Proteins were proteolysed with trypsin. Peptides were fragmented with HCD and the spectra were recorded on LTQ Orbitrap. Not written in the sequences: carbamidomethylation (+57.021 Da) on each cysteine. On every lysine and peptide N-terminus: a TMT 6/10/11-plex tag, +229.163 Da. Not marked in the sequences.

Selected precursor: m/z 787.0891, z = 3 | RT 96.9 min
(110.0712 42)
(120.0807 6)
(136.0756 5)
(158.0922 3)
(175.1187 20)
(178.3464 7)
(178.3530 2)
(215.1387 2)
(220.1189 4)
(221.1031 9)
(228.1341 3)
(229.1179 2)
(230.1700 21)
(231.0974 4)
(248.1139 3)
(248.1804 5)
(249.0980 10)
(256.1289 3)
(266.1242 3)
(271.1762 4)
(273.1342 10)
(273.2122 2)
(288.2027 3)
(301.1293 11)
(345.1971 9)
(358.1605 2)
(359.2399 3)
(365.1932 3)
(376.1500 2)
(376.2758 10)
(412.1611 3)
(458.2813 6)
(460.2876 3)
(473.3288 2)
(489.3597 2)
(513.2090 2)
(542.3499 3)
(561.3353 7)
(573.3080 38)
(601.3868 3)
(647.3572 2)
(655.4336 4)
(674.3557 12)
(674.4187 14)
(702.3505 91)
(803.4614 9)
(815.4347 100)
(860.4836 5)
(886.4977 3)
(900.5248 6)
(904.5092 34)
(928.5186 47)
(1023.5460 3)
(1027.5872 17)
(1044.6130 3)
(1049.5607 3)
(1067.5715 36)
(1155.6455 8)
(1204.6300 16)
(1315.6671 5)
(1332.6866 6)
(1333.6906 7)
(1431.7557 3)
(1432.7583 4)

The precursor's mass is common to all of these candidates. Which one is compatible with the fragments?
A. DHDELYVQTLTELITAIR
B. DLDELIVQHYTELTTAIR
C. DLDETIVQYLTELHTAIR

DLDELIVQHYTELTTAIR, candidate B.

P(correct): 0.90
Interpreted peaks: y1 at 175.1187, y2 at 288.2027, y3 at 359.2399, y4 at 460.2876, y5 at 561.3353, y6 at 674.4187, y7 at 803.4614, y8 at 904.5092, y9 at 1067.5715, y10 at 1204.6300, y11 at 1332.6866, y12 at 1431.7557, b1 at 345.1971, b2 at 458.2813, b3 at 573.3080, b4 at 702.3505, b5 at 815.4347, b6 at 928.5186, b7 at 1027.5872, b8 at 1155.6455, y1-NH3 at 158.0922, y2-NH3 at 271.1762, y8-H2O at 886.4977, y9-H2O at 1049.5607, y11-NH3 at 1315.6671, a4 at 674.3557, a6 at 900.5248, int(LT) at 215.1387, int(VQ) at 228.1341, int(LD) at 229.1179, int(TE) at 231.0974, int(QH) at 266.1242, int(HY-CO) at 273.1342, int(HY) at 301.1293, int(LDE) at 358.1605, int(VQH) at 365.1932, Imm-H at 110.0712, Imm-Y at 136.0756, intact tag at 230.1700, y11 isotope at 1333.6906, y12 isotope at 1432.7583